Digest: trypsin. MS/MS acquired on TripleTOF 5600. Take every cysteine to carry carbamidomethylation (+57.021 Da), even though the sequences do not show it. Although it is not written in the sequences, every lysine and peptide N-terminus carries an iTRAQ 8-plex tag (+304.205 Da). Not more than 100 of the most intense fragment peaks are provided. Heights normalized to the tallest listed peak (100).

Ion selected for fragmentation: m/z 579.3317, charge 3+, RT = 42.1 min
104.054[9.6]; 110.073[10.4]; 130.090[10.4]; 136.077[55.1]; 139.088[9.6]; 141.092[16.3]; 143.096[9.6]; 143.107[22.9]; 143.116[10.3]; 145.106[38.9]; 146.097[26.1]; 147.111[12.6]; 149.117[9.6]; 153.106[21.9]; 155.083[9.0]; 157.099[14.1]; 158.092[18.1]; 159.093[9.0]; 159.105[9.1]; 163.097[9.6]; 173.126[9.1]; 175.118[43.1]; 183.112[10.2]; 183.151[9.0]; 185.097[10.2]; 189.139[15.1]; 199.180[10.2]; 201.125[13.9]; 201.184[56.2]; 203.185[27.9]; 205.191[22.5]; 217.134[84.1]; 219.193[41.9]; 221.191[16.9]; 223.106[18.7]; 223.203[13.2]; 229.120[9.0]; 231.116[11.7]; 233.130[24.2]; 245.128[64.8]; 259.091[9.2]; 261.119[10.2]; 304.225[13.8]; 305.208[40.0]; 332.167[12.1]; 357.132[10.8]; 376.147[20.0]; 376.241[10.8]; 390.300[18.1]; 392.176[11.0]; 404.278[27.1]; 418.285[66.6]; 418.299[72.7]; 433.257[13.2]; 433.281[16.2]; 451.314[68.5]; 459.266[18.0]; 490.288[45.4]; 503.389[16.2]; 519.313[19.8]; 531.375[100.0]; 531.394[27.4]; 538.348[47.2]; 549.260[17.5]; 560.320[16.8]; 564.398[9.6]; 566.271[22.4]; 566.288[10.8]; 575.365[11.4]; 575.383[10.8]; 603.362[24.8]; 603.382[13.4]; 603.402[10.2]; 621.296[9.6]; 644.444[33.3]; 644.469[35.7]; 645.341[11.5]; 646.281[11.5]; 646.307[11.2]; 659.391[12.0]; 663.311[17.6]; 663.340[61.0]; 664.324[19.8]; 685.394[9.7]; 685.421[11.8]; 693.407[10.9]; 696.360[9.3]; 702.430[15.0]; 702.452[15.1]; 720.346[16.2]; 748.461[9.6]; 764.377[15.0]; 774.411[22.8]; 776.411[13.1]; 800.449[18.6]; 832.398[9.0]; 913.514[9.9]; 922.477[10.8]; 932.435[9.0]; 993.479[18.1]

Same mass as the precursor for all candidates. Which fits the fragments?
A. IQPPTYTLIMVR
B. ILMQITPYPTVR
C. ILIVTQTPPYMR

C, peptide ILIVTQTPPYMR. b and y ions with a match: 2 for A, 3 for B and 9 for C.

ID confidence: fairly high
Ions assigned: [(104.054, "imm. M"), (136.077, "imm. Y"), (158.092, "y1-NH3+"), (175.118, "y1+"), (332.167, "y5++"), (390.300, "a1+"), (418.299, "b1+"), (503.389, "a2+"), (531.375, "b2+"), (566.271, "y4+"), (644.469, "b3+"), (646.307, "y5-NH3+"), (663.340, "y5+"), (764.377, "y6+"), (993.479, "y8+")]